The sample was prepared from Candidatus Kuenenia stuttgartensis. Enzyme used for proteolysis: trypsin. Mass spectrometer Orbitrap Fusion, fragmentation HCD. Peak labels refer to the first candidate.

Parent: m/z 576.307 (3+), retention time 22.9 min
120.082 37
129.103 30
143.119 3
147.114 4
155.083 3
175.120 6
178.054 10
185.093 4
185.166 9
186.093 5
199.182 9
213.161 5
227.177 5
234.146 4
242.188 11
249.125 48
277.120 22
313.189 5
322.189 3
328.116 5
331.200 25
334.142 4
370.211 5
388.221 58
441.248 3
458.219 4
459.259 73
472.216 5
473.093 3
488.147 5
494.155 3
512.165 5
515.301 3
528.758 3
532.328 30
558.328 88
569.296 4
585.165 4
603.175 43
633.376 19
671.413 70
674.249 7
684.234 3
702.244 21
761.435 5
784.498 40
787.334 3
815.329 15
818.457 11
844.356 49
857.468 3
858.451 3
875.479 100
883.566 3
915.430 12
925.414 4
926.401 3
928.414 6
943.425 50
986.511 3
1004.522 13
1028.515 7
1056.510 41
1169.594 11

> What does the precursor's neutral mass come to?
It is 1725.899 Da, since (m/z − 1.00728) × 3 gives that value.

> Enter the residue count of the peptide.
The peptide has 16 residues.

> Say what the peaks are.
147.114  y1
234.146  y2
331.200  y3
388.221  y4
459.259  y5
558.328  y6
671.413  y7
784.498  y8
883.566  y9
242.188  b2
569.296  b5
844.356  b7
943.425  b8
472.216  b8^2+
1056.510  b9
528.758  b9^2+
1169.594  b10
129.103  y1-H2O
313.189  y3-H2O
370.211  y4-H2O
441.248  y5-H2O
925.414  b8-H2O
926.401  b8-NH3
915.430  a8
1028.515  a9
155.083  internal GP
185.093  internal PS
185.166  internal VL-CO
199.182  internal LI-CO
213.161  internal VL
227.177  internal LI
328.116  internal PDD
488.147  internal PDDC[+57.0215]
603.175  internal PDDC[+57.0215]D
702.244  internal PDDC[+57.0215]DV

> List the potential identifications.
KIPDDC[+57.0215]DVLIVAGPSK (99%)

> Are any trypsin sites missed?
The peptide has 1, after K1.

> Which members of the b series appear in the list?
b2, b5, b7, b8, b9 and b10.

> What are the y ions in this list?
y1, y2, y3, y4, y5, y6, y7, y8 and y9.